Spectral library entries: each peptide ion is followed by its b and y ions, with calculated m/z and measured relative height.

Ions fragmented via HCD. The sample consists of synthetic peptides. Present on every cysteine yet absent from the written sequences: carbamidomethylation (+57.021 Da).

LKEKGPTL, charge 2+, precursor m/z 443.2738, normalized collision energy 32
132.102 39 y1
233.150 13 y2
242.186 15 b2
327.203 4 b6^2
330.202 15 y3
371.229 6 b3
377.727 12 b7^2
386.732 53 y7^2
387.224 34 y4
499.324 3 b4
515.319 25 y5
556.345 4 b5
644.361 100 y6
754.446 13 b7
772.456 59 y7

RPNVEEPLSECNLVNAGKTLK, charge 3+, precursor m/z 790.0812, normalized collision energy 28
147.113 16 y1
254.161 6 b2
260.197 6 y2
298.661 2 b5^2
361.245 15 y3
363.182 13 b6^2
366.224 3 y7^2
411.709 28 b7^2
415.758 4 y8^2
467.272 6 b4
468.251 9 b8^2
472.300 7 y9^2
489.340 4 y4
511.767 8 b9^2
529.322 4 y10^2
546.361 14 y5
576.288 6 b10^2
596.315 19 b5
609.337 16 y11^2
617.398 18 y6
656.304 8 b11^2
673.858 5 y12^2
713.325 13 b12^2
717.375 10 y13^2
725.358 100 b6
731.441 68 y7
769.867 42 b13^2
819.401 6 b14^2
822.443 13 y15^2
830.509 70 y8
876.423 4 b15^2
911.941 7 b16^2
935.495 53 b8
943.594 21 y9
1004.499 14 b18^2
1022.527 24 b9
1055.023 5 b19^2
1057.636 25 y10
1111.565 3 b20^2
1151.569 35 b10
1217.667 18 y11
1311.600 7 b11
1346.710 8 y12
1425.643 12 b12
1433.742 10 y13
1538.727 3 b13

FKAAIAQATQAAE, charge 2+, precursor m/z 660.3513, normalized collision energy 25
148.060 42 y1
219.098 63 y2
276.171 4 b2
290.135 24 y3
347.208 7 b3
365.716 2 b7^2
401.235 5 b8^2
418.193 17 y4
418.245 17 b4
451.758 10 b9^2
515.788 37 b10^2
519.241 16 y5
531.329 62 b5
551.306 100 b11^2
586.825 28 b12^2
590.278 19 y6
602.366 31 b6
718.337 15 y7
730.425 34 b7
789.374 24 y8
801.462 25 b8
902.509 22 b9
1030.568 28 b10
1101.605 45 b11
1172.627 11 y12

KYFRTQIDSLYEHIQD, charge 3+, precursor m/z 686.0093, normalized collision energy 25
134.045 25 y1
262.103 50 y2
526.780 50 b8^2
772.891 25 b12^2
804.352 25 y6
841.420 75 b13^2
882.931 50 y14^2
897.962 75 b14^2
964.463 100 y15^2

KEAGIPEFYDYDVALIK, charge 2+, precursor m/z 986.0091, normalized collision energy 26
147.113 5 y1
258.145 8 b2
260.197 10 y2
329.182 4 b3
373.281 4 y3
386.203 4 b4
444.318 5 y4
499.287 100 b5
543.386 10 y5
658.413 1 y6
714.820 5 b12^2
725.383 2 b7
736.869 10 y12^2
764.354 5 b13^2
799.872 13 b14^2
821.477 6 y7
856.414 6 b15^2
872.451 3 b8
912.956 2 b16^2
921.962 2 y16^2
936.504 3 y8
1035.515 3 b9
1099.567 4 y9
1150.542 5 b10
1246.635 4 y10
1428.632 5 b12
1472.731 78 y12
1598.737 3 b14
1711.821 3 b15
1713.873 1 y15

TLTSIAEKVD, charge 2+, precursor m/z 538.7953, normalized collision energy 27
134.045 10 y1
215.139 74 b2
233.113 6 y2
316.187 14 b3
337.690 3 y6^2
361.208 11 y3
403.219 5 b4
431.729 12 y8^2
472.277 4 b9^2
490.251 12 y4
516.303 3 b5
561.288 45 y5
587.340 2 b6
674.372 17 y6
761.404 28 y7
862.452 100 y8
943.546 5 b9

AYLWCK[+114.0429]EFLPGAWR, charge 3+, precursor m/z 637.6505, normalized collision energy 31
175.119 7 y1
235.108 18 b2
293.658 34 y5^2
348.192 8 b3
361.198 2 y2
432.235 2 y3
489.257 12 y4
586.310 100 y5
689.340 5 y10^2
699.394 9 y6
782.380 4 y11^2
846.462 8 y7
975.505 5 y8
1065.482 3 b7
1212.551 4 b8
1217.643 3 y9

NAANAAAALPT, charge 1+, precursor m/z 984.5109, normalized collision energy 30
186.087 17 b2
217.118 31 y2
257.124 39 b3
371.167 17 b4
442.204 48 b5
513.242 41 b6
584.279 52 b7
655.316 100 b8
768.400 37 b9

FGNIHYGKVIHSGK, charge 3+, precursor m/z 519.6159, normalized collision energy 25
147.113 4 y1
204.134 3 y2
205.097 15 b2
214.616 1 y4^2
271.158 3 y5^2
291.166 7 y3
319.140 12 b3
320.692 7 y6^2
384.740 2 y7^2
413.251 6 y8^2
428.225 11 y4
432.224 2 b4
459.235 9 b8^2
494.782 17 y9^2
508.769 12 b9^2
541.309 13 y5
563.312 39 y10^2
565.311 5 b10^2
569.283 7 b5
619.854 17 y11^2
633.841 8 b11^2
640.378 11 y6
676.875 43 y12^2
705.386 100 y13^2
732.346 3 b6
789.368 1 b7
825.494 5 y8
917.463 4 b8
988.557 3 y9

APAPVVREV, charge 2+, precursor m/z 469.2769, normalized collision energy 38
169.097 65 b2
240.134 8 b3
349.713 29 y6^2
403.230 8 y3
502.298 32 y4
601.367 31 y5
698.420 100 y6
769.457 41 y7
866.509 5 y8

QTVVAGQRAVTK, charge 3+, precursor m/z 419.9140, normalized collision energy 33
147.113 40 y1
230.114 4 b2
248.160 30 y2
347.229 3 y3
351.716 2 y6^2
380.227 27 y7^2
415.746 100 y8^2
418.266 3 y4
428.250 2 b4
465.280 69 y9^2
505.791 1 b10^2
514.814 14 y10^2
565.338 4 y11^2
574.367 4 y5
684.367 14 b7
759.447 28 y7
830.484 45 y8
840.469 1 b8
929.553 11 y9

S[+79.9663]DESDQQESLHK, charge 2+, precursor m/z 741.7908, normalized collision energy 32
147.113 28 y1
283.033 9 b2
284.172 51 y2
397.256 13 y3
412.075 13 b3
435.227 5 y7^2
484.288 45 y4
492.741 5 y8^2
536.257 26 y9^2
600.778 19 y10^2
613.330 41 y5
658.292 4 y11^2
741.389 41 y6
869.448 34 y7
984.474 46 y8
1071.506 100 y9
1200.549 6 y10

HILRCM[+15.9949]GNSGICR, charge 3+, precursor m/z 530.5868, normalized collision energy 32
175.119 13 y1
251.150 36 b2
260.671 2 b4^2
335.150 2 y2
414.204 2 b6^2
448.234 2 y3
499.737 2 b8^2
505.255 10 y4
571.763 7 b10^2
592.287 13 y5
613.763 8 y10^2
628.305 6 b11^2
670.305 100 y11^2
706.330 3 y6
726.847 60 y12^2
763.352 8 y7